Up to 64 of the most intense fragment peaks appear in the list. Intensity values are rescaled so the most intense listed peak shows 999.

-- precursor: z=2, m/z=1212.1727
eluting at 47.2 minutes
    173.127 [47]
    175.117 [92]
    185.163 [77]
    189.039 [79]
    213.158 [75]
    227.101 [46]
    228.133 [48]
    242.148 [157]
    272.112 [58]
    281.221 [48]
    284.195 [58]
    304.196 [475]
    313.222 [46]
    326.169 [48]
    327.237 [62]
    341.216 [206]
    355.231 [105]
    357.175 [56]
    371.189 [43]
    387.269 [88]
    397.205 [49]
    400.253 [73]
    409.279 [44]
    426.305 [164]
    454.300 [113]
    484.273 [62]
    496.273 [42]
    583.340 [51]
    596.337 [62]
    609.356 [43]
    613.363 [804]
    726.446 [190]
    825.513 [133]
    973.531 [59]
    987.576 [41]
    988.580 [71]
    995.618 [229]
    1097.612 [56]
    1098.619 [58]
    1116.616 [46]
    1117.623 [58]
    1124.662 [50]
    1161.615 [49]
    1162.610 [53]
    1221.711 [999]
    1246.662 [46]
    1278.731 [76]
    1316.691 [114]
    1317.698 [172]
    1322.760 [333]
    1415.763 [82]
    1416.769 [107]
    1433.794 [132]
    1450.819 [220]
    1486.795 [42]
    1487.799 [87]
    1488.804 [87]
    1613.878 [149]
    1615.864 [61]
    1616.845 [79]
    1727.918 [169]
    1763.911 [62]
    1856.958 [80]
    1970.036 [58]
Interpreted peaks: 175.117 = y1, 185.163 = a2, 213.158 = b2, 227.101 = internal-PE, 242.148 = internal-LAG, 284.195 = b3, 313.222 = a4, 326.169 = internal-PEV, 341.216 = b4, 355.231 = internal-LAGI, 357.175 = internal-LEN, 387.269 = y3, 397.205 = internal-PEGI, 426.305 = a5, 454.300 = b5, 496.273 = internal-PEGIV, 596.337 = y5-NH3, 609.356 = internal-PEGIVI, 613.363 = y5, 726.446 = y6, 825.513 = y7, 973.531 = b9, 995.618 = y9, 1124.662 = y10, 1221.711 = y11, 1322.760 = y12, 1433.794 = y13-NH3, 1450.819 = y13, 1613.878 = y14, 1727.918 = y15, 1856.958 = y16, 1970.036 = y17
Candidate: VLAGILENYQTPEGIVIPEVLR (99%)
Mods: none | Precursor mass error: -6.7 ppm | Bonds covered: 17 of 21 | Protein: Serine--tRNA ligase (Fjoh_0847, A5FLP7) | Protein's organism: Flavobacterium johnsoniae | Measured neutral mass: 2422.331 Da

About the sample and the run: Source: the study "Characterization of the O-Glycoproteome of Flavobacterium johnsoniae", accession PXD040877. The sample comes from Flavobacterium johnsoniae UW101. Recorded for this sample: strain: UW101; material: soluble fraction; extract: SDS-PAGE gel bands, trypsin digest. The protease here was trypsin. MS instrument: Orbitrap Fusion Lumos.